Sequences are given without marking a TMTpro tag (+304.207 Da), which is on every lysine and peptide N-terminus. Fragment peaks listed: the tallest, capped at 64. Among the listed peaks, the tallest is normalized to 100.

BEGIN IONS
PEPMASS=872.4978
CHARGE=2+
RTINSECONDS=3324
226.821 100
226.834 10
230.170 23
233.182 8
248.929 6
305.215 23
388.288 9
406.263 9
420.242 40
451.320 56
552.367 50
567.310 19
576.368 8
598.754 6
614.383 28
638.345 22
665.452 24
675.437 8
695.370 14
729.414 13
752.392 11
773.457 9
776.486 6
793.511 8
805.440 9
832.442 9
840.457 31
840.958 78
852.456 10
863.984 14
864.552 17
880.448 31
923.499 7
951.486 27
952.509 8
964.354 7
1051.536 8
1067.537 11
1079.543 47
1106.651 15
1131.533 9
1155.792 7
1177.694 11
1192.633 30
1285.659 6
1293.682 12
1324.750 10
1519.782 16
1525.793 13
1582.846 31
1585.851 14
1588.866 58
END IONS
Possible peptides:
1) DFAGGQAQITK, probability 99%
Chemical formula: C65[13C]14H128N16[15N]4O23; Share of listed intensity explained: 47%; Protein's organism: Bdellovibrio bacteriovorus; Neutral mass: 1742.981 Da; Residues whose order the peaks leave open: none
Marked peaks:
- cleaved tag, 305.215
- b1, 420.242
- y1, 451.320
- y2, 552.367
- b2, 567.310
- b3, 638.345
- y3, 665.452
- b4, 695.370
- b5, 752.392
- y4-NH3, 776.486
- y4, 793.511
- a6, 852.456
- precursor-NH3++, 863.984
- y5, 864.552
- b6, 880.448
- b7, 951.486
- b8, 1079.543
- y8, 1106.651
- y9, 1177.694
- b9, 1192.633
- b10, 1293.682
- y10, 1324.750

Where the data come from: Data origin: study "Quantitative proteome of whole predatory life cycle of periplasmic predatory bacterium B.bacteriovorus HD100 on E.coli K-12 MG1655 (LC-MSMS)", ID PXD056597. Species of origin: Bdellovibrio bacteriovorus HD100. Recorded for this sample: strain: HD100 and K-12 MG1655; material: cell pellet; genotype: wild type; medium: Ca/HEPES buffer. enzyme=trypsin. The spectra were recorded on Orbitrap Fusion Lumos.